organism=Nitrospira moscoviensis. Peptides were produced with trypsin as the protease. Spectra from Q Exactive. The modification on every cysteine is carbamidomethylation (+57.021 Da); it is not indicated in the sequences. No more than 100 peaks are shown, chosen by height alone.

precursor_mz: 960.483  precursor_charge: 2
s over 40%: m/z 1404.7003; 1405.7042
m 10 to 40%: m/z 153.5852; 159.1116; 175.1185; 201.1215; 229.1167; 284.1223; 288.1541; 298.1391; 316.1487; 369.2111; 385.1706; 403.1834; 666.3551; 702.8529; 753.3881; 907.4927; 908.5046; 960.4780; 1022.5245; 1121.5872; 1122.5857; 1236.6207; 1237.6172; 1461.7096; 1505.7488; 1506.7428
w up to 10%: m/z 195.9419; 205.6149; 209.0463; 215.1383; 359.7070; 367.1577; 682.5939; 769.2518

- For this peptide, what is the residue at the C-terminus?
  Arginine, symbol R.

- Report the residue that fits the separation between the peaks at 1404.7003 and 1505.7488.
  The observed gap, 101.0485, agrees with the residue mass of threonine (T), 101.0477.

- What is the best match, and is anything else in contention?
  IDSVTPADVDQITQYVR - almost certain, 99%

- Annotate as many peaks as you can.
  175.1185: y1, 201.1215: a2, 215.1383: internal-IT, 229.1167: b2, 284.1223: internal-PAD, 288.1541: a3, 298.1391: b3-H2O, 316.1487: b3, 369.2111: internal-VTPA, 385.1706: internal-TPAD, 666.3551: y5, 702.8529: y12++, 753.3881: y13++, 907.4927: y7, 960.4780: precursor++, 1022.5245: y8, 1121.5872: y9, 1122.5857: y9 isotope, 1236.6207: y10, 1237.6172: y10 isotope, 1404.7003: y12, 1405.7042: y12 isotope, 1505.7488: y13, 1506.7428: y13 isotope

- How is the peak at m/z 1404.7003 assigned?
  The peak at m/z 1404.7003 is y12: the last 12 residues (PADVDQITQYVR), charge 1+.

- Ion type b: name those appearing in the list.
  b2 and b3.

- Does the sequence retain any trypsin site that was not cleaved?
  Zero missed sites.